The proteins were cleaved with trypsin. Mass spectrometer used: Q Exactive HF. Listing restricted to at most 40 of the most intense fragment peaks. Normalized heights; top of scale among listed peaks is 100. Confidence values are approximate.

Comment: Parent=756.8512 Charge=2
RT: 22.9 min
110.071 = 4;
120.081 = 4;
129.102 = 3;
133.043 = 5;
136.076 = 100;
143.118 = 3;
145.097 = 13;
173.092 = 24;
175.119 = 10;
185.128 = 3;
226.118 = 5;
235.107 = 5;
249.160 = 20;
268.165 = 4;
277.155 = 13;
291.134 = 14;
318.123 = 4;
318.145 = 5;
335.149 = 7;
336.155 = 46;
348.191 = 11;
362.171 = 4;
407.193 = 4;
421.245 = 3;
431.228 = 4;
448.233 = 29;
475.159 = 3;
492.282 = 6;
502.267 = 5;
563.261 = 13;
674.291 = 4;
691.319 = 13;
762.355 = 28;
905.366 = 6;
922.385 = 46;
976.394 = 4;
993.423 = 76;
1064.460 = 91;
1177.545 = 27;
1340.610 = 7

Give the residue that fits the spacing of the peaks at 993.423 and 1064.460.
Measured gap 71.037 versus residue mass 71.037: a match to alanine (A).

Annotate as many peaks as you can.
175.119: y1 +R | 335.149: y2 +C(cam) | 448.233: y3 +L | 563.261: y4 +D | 691.319: y5 +Q | 762.355: y6 +A | 922.385: y7 +C(cam) | 993.423: y8 +A | 1064.460: y9 +A | 1177.545: y10 +L | 1340.610: y11 +Y | 173.092: b2 +TA | 336.155: b3 +Y | 318.123: y2-NH3 | 674.291: y5-NH3 | 905.366: y7-NH3 | 976.394: y8-NH3 | 318.145: b3-H2O | 431.228: b4-H2O | 502.267: b5-H2O | 145.097: a2 | 185.128: int(LA) | 235.107: int(AY) | 249.160: int(YL-CO) | 277.155: int(YL) | 348.191: int(AYL) | 475.159: int(C(cam)AQD) | 133.043: imm(C(cam)) | 136.076: imm(Y)

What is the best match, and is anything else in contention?
  TAYLAAC(cam)AQDLC(cam)R (99%)